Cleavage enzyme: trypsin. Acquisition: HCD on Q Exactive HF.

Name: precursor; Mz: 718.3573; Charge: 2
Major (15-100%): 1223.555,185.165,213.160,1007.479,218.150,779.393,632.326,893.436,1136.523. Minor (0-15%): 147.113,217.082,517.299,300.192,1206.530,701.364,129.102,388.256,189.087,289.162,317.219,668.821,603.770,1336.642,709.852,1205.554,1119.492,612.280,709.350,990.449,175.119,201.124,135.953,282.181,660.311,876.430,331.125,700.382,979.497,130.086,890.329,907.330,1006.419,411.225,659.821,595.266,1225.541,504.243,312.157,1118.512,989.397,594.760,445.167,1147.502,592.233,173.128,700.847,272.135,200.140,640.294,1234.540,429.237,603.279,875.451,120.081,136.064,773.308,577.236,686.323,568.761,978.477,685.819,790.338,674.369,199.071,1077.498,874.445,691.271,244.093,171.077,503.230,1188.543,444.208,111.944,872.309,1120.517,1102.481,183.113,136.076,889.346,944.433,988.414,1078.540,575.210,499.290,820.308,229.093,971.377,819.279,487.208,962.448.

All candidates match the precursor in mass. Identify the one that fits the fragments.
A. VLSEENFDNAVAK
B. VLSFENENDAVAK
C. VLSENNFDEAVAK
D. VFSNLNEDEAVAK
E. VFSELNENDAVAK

C, i.e. VLSENNFDEAVAK.

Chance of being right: 99%
Annotation:
ion	m/z
y11	1223.555
a2	185.165
b2	213.160
y9	1007.479
y2	218.150
y7	779.393
y6	632.326
y8	893.436
y10	1136.523
y1	147.113
internal SE	217.082
y5	517.299
b3	300.192
y11-NH3	1206.530
y1-H2O	129.102
y4	388.256
internal SE-CO	189.087
y3	317.219
y12²⁺	668.821
y11-NH3²⁺	603.770
y12	1336.642
parent-H2O²⁺ iso1	709.852
y11-H2O	1205.554
b10	1119.492
y11²⁺	612.280
parent-H2O²⁺	709.350
y9-NH3	990.449
y2-NH3	201.124
b3-H2O	282.181
y12-NH3²⁺	660.311
internal SEN	331.125
y1-NH3	130.086
b4-H2O	411.225
y12-H2O²⁺	659.821
y9²⁺	504.243
y10-H2O	1118.512
internal SENN	445.167
y2-H2O	200.140
b6-NH3	640.294
b4	429.237
y11-H2O²⁺	603.279
Imm-F	120.081
y10²⁺	568.761
internal SE-H2O	199.071
internal EN	244.093
internal LSEN	444.208
y5-H2O	499.290
internal NN	229.093